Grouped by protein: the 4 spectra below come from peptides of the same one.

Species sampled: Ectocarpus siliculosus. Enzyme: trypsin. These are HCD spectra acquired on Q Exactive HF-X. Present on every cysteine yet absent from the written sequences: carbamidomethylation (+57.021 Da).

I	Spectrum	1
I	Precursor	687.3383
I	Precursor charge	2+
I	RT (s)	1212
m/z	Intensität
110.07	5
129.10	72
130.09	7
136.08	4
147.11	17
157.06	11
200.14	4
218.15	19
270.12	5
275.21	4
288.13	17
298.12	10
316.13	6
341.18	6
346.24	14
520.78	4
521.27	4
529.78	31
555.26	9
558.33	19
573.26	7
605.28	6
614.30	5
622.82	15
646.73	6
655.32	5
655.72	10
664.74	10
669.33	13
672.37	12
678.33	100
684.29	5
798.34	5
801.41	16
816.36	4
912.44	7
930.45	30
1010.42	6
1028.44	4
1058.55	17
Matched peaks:
y1: 147.11
y2: 218.15
y3: 346.24
y5: 558.33
y6: 672.37
y7: 801.41
y8: 930.45
y9: 1058.55
y9++: 529.78
y10++: 622.82
b2: 316.13
b4: 573.26
b6: 816.36
y1-H2O: 129.10
y1-NH3: 130.09
y2-H2O: 200.14
y8-H2O: 912.44
y9-H2O++: 520.78
y9-NH3++: 521.27
y10-NH3++: 614.30
b2-H2O: 298.12
b4-H2O: 555.26
b5-H2O: 684.29
b6-H2O: 798.34
b8-H2O: 1010.42
b10-H2O++: 605.28
a2: 288.13
parent-H2O++: 678.33
internal PDK: 341.18
Rank 1: EWKEENPDKAK
How sure: 0.99
Could also be: none found

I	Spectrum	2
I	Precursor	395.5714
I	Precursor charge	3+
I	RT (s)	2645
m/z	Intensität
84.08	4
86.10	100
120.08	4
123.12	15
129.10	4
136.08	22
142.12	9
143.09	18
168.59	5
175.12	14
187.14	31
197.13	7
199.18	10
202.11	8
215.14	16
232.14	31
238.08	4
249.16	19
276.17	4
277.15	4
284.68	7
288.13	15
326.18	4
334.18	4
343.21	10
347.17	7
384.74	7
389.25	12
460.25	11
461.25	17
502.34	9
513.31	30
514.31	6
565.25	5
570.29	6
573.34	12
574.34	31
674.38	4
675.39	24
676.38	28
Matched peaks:
y1: 175.12
y2: 276.17
y3: 389.25
y4: 502.34
b6: 570.29
imm(K-NH3): 84.08
imm(L/I): 86.10
Rank 1: KDGPTALILTR
How sure: 0.99
Could also be: none found

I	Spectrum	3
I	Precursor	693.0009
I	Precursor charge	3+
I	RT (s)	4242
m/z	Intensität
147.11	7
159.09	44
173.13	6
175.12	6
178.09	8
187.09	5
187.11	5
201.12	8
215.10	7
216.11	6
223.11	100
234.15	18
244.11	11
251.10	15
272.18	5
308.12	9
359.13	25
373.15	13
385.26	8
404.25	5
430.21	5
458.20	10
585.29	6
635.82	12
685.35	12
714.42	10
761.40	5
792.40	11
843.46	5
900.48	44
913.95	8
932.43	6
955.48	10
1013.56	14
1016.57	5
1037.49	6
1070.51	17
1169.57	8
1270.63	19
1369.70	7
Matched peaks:
y1: 147.11
y2: 234.15
y4: 404.25
y7: 761.40
y9: 955.48
y10: 1070.51
y11: 1169.57
y12: 1270.63
y12++: 635.82
y13: 1369.70
y13++: 685.35
y15++: 792.40
y17++: 913.95
b2: 251.10
b3: 308.12
a2: 223.11
internal VT-CO: 173.13
internal VS: 187.11
internal VT: 201.12
internal DV: 215.10
internal GW-CO: 216.11
internal GW: 244.11
internal GWD: 359.13
imm(W): 159.09
Rank 1: SYGWDVVTVDGHDLEAVSK
How sure: 0.99
Could also be: none found
Another precursor seems to contribute: GEWLGESELPLR/2 at m/z 693.36, with y1 175.12, b3 373.15, y3 385.26, y6 714.42, y7 843.46, y8 900.48, y9 1013.56

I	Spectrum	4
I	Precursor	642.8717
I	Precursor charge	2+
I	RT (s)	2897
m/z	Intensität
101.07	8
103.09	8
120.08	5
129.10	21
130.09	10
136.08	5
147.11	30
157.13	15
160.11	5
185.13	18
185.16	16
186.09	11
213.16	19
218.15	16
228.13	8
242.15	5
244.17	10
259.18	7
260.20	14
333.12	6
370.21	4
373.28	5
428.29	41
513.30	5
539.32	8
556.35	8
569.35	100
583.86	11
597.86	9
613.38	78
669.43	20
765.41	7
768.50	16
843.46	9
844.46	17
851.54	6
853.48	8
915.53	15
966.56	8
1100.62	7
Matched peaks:
y1: 147.11
y2: 218.15
y4: 428.29
y5: 556.35
y6: 669.43
y7: 768.50
y8: 915.53
y10: 1100.62
b2: 185.13
b3: 242.15
b4: 370.21
y1-H2O: 129.10
y1-NH3: 130.09
y5-NH3: 539.32
y8-CH4SO: 851.54
a2: 157.13
internal GQM[Oxidation]: 333.12
imm(Q): 101.07
Rank 1: IAGQM[Oxidation]VLQPIAK
How sure: 0.99
Could also be: none found

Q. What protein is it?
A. transketolase (Esi_0002_0327, D7FQF5).

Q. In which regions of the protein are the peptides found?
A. SYGWDVVTVDGHDLEAVSK (273-291), EWKEENPDKAK (379-389), IAGQMVLQPIAK (422-433), KDGPTALILTR (577-587).

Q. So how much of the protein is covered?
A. In residues: 53 of 729, or 7%.